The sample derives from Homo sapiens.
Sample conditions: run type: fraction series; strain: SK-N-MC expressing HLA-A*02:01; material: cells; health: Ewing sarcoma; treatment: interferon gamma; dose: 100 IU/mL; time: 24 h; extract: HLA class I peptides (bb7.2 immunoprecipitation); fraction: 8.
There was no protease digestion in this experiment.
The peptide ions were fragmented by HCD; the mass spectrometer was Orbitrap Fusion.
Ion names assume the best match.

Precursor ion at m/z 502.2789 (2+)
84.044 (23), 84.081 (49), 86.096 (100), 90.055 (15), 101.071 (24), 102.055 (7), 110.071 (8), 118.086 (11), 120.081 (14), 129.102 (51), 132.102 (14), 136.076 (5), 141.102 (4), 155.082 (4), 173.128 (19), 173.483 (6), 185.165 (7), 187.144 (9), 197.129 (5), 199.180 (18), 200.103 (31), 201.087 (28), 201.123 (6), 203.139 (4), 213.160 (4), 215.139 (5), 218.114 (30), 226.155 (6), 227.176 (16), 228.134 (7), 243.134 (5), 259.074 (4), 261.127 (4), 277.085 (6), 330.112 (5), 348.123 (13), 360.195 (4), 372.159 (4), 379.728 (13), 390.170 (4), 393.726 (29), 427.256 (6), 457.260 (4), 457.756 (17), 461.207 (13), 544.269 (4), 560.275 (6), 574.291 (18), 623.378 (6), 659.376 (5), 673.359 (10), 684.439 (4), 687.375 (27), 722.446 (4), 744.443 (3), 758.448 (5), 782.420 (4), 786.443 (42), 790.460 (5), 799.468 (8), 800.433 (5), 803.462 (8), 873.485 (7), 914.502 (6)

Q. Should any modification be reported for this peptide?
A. Yes, oxidation on M5.

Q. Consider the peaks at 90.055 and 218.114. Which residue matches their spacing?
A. A difference of 128.059 is observed; it matches glutamine (Q), residue mass 128.059.

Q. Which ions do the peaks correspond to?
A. 90.055 y1 +A | 218.114 y2 +Q | 227.176 b2 +LL | 427.256 b4 +AE | 574.291 b5 +M[+15.9949] | 687.375 b6 +L | 786.443 b7 +V | 914.502 b8 +Q | 200.103 y2-H2O | 201.087 y2-NH3 | 560.275 y5-NH3 | 623.378 b6-CH4SO | 722.446 b7-CH4SO | 199.180 a2 | 659.376 a6 | 758.448 a7 | 330.112 int. AEM[+15.9949]-H2O | 348.123 int. AEM[+15.9949] | 360.195 int. M[+15.9949]LV | 372.159 int. EM[+15.9949]L-H2O | 390.170 int. EM[+15.9949]L | 461.207 int. LAEM[+15.9949] | 84.044 imm. E-H2O | 86.096 imm. L/I | 101.071 imm. Q | 102.055 imm. E

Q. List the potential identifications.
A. LLAEM[+15.9949]LVQA
Chance of being right: 0.99

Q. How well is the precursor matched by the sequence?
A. The theoretical m/z is 502.2783, which gives an error of +1.3 ppm.